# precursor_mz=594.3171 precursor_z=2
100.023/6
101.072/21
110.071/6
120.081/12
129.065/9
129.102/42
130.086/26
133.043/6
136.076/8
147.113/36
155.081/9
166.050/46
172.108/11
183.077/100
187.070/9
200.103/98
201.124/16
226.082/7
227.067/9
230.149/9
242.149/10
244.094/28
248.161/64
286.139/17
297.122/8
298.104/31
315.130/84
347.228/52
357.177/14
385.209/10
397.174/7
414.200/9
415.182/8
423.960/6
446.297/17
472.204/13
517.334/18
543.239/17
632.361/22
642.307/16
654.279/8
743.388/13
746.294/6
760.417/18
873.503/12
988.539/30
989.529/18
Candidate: AQDLQDAVVTK
Confidence in the match: 99%
PTMs: none | Monoisotopic mass: 1186.6194 Da | Bond coverage: 9 of 10 | Precursor neutral mass: 1186.620 Da | Order taken from the database: A1-Q2
Ion assignments:
| m/z | ion |
|---|---|
| 101.072 | immonium Q |
| 129.102 | y1-18 |
| 130.086 | y1-17 |
| 147.113 | y1 |
| 172.108 | a2 |
| 183.077 | b2-17 |
| 187.070 | internal DA |
| 200.103 | b2 |
| 201.124 | internal VT |
| 230.149 | y2-18 |
| 242.149 | internal LQ |
| 244.094 | internal QD |
| 248.161 | y2 |
| 286.139 | internal DAV |
| 297.122 | b3-18 |
| 298.104 | b3-17 |
| 315.130 | b3 |
| 347.228 | y3 |
| 357.177 | internal QDL |
| 385.209 | internal DAVV |
| 414.200 | internal QDAV |
| 446.297 | y4 |
| 472.204 | internal DLQD |
| 517.334 | y5 |
| 632.361 | y6 |
| 654.279 | b6-17 |
| 743.388 | y7-17 |
| 760.417 | y7 |
| 873.503 | y8 |
| 988.539 | y9 |

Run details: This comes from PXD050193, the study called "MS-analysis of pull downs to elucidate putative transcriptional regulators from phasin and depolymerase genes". organism=Cupriavidus necator H16. Sample details: strain: Re2058/pCB113 (derived from H16); material: promoter pull-down eluate from crude protein extract; medium: mineral salts medium with canola oil and urea; treatment: promoter DNA pull-down. Peptides were produced with trypsin as the protease. The experiment used Q Exactive HF as its mass spectrometer. Fragments with a clear isotope pattern were recalculated as singly charged ions.